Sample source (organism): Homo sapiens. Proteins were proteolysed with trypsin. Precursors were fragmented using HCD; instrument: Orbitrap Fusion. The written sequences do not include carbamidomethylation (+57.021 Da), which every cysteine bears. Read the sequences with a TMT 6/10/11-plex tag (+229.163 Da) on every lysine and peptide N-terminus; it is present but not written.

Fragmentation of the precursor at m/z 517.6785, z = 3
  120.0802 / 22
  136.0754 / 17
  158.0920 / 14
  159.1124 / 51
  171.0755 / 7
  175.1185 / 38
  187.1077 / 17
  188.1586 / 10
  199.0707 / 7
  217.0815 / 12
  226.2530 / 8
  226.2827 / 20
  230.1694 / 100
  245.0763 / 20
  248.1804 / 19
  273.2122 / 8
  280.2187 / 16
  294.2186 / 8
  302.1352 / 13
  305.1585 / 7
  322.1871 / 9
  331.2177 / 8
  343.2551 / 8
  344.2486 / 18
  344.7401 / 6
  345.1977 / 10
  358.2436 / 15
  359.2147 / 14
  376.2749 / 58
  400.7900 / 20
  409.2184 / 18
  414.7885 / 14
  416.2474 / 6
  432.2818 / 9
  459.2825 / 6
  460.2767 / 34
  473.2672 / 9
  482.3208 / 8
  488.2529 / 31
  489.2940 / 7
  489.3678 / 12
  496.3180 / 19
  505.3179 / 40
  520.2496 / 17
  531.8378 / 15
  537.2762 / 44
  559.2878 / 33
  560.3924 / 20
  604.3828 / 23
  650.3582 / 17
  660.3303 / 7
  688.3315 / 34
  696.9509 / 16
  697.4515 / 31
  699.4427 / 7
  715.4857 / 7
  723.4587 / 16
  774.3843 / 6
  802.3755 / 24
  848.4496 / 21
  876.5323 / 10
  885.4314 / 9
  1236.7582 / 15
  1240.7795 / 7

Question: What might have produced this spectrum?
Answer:
  KQIYAIK - 98%

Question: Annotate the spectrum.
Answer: y1 376.27; y3 560.39; y4 723.46; b1^2+ 294.22; b2 715.49; b2^2+ 358.24; b3^2+ 414.79; b4^2+ 496.32; b5^2+ 531.84; immonium Y 136.08; whole tag 230.17

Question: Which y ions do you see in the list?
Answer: y1, y3 and y4.

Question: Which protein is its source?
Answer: Dual specificity protein kinase TTK (TTK, P33981), residues 547 to 553.

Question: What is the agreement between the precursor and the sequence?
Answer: Calculated m/z: 517.6794; error: -1.8 ppm.